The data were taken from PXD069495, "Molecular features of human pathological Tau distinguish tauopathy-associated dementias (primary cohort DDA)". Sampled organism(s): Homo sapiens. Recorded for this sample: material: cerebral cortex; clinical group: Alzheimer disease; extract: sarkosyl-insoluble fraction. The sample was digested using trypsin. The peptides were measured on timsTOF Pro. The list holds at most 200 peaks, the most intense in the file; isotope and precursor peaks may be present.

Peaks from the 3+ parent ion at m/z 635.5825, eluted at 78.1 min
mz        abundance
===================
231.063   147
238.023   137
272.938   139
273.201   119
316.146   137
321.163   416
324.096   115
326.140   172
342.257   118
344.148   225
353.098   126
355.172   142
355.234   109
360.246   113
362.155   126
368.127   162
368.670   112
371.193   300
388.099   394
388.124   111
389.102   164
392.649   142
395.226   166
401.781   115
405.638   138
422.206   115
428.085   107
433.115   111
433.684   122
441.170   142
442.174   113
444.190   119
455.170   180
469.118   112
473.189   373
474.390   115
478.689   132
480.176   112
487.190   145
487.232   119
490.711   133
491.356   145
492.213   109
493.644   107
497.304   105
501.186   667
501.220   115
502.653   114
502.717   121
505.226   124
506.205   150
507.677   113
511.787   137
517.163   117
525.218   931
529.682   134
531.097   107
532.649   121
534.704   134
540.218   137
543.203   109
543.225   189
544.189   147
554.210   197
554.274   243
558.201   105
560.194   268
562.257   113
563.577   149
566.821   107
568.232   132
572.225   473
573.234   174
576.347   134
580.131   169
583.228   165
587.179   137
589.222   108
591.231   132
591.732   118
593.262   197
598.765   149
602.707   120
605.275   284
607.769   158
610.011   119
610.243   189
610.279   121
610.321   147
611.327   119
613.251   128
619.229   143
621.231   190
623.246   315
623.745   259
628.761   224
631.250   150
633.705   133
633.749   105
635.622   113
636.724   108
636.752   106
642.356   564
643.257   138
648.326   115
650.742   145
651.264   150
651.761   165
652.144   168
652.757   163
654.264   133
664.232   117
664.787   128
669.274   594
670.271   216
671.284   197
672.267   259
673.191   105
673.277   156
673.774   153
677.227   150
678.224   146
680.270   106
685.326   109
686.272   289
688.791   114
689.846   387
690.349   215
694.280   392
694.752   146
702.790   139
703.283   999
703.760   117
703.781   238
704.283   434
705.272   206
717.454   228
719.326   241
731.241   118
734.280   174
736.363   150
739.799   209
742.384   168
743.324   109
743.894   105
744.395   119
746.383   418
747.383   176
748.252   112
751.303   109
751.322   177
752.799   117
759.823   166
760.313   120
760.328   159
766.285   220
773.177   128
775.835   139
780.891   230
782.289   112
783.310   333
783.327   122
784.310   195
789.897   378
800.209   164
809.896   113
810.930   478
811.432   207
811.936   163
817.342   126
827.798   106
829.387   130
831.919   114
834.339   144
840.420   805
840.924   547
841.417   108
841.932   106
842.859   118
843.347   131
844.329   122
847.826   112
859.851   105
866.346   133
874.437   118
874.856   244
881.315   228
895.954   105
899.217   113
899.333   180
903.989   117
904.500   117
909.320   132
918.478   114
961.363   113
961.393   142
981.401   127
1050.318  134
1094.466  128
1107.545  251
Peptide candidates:
- IEDDM(ox)DGGDWSFC(pam)DGR	60%
- anything else	40%
Measured neutral mass: 1903.726 Da
Annotated peaks: b4-H2O (455.170) | b4 (473.189) | y11^2 (643.257) | y5-NH3 (651.264)